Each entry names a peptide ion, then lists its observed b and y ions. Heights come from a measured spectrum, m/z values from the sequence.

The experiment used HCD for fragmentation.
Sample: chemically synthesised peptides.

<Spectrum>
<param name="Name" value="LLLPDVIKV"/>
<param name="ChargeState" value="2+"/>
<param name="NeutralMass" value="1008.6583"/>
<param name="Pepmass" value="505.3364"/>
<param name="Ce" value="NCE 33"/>
<ms2>
<peak mz="118.086" intensity="14" ann="y1"/>
<peak mz="227.175" intensity="999" ann="b2"/>
<peak mz="246.181" intensity="251" ann="y2"/>
<peak mz="335.710" intensity="271" ann="y6^2+"/>
<peak mz="340.259" intensity="43" ann="b3"/>
<peak mz="359.265" intensity="106" ann="y3"/>
<peak mz="392.252" intensity="69" ann="y7^2+"/>
<peak mz="458.334" intensity="67" ann="y4"/>
<peak mz="552.339" intensity="1" ann="b5"/>
<peak mz="573.361" intensity="54" ann="y5"/>
<peak mz="651.408" intensity="21" ann="b6"/>
<peak mz="670.413" intensity="481" ann="y6"/>
<peak mz="764.492" intensity="1" ann="b7"/>
<peak mz="783.497" intensity="251" ann="y7"/>
<peak mz="896.582" intensity="48" ann="y8"/>
</ms2>
</Spectrum>

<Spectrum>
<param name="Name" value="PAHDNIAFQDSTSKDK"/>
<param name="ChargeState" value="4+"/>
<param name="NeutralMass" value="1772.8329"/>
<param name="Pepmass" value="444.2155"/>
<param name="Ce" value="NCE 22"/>
<ms2>
<peak mz="147.113" intensity="170" ann="y1"/>
<peak mz="169.097" intensity="40" ann="b2"/>
<peak mz="211.095" intensity="38" ann="b4^2+"/>
<peak mz="262.140" intensity="52" ann="y2"/>
<peak mz="268.117" intensity="200" ann="b5^2+"/>
<peak mz="289.661" intensity="17" ann="y5^2+"/>
<peak mz="306.156" intensity="22" ann="b3"/>
<peak mz="324.659" intensity="287" ann="b6^2+"/>
<peak mz="333.177" intensity="119" ann="y6^2+"/>
<peak mz="352.505" intensity="86" ann="y9^3+"/>
<peak mz="360.177" intensity="167" ann="b7^2+"/>
<peak mz="376.184" intensity="55" ann="y10^3+"/>
<peak mz="390.235" intensity="22" ann="y3"/>
<peak mz="390.690" intensity="41" ann="y7^2+"/>
<peak mz="413.879" intensity="22" ann="y11^3+"/>
<peak mz="421.183" intensity="62" ann="b4"/>
<peak mz="433.711" intensity="42" ann="b8^2+"/>
<peak mz="454.720" intensity="180" ann="y8^2+"/>
<peak mz="477.267" intensity="68" ann="y4"/>
<peak mz="497.741" intensity="23" ann="b9^2+"/>
<peak mz="528.254" intensity="844" ann="y9^2+"/>
<peak mz="535.226" intensity="280" ann="b5"/>
<peak mz="543.250" intensity="22" ann="b15^3+"/>
<peak mz="555.254" intensity="111" ann="b10^2+"/>
<peak mz="559.601" intensity="62" ann="y15^3+"/>
<peak mz="563.772" intensity="999" ann="y10^2+"/>
<peak mz="578.314" intensity="80" ann="y5"/>
<peak mz="620.314" intensity="86" ann="y11^2+"/>
<peak mz="648.310" intensity="148" ann="b6"/>
<peak mz="665.346" intensity="54" ann="y6"/>
<peak mz="677.336" intensity="33" ann="y12^2+"/>
<peak mz="719.347" intensity="99" ann="b7"/>
<peak mz="780.373" intensity="106" ann="y7"/>
<peak mz="866.416" intensity="18" ann="b8"/>
<peak mz="908.432" intensity="25" ann="y8"/>
</ms2>
</Spectrum>

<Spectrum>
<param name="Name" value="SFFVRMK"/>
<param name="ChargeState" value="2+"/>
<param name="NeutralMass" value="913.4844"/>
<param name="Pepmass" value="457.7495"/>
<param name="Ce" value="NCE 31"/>
<ms2>
<peak mz="147.113" intensity="48" ann="y1"/>
<peak mz="235.108" intensity="205" ann="b2"/>
<peak mz="278.153" intensity="19" ann="y2"/>
<peak mz="340.699" intensity="143" ann="y5^2+"/>
<peak mz="382.176" intensity="26" ann="b3"/>
<peak mz="414.233" intensity="125" ann="y6^2+"/>
<peak mz="434.254" intensity="95" ann="y3"/>
<peak mz="533.323" intensity="300" ann="y4"/>
<peak mz="637.346" intensity="38" ann="b5"/>
<peak mz="680.391" intensity="999" ann="y5"/>
<peak mz="768.386" intensity="12" ann="b6"/>
<peak mz="827.460" intensity="42" ann="y6"/>
</ms2>
</Spectrum>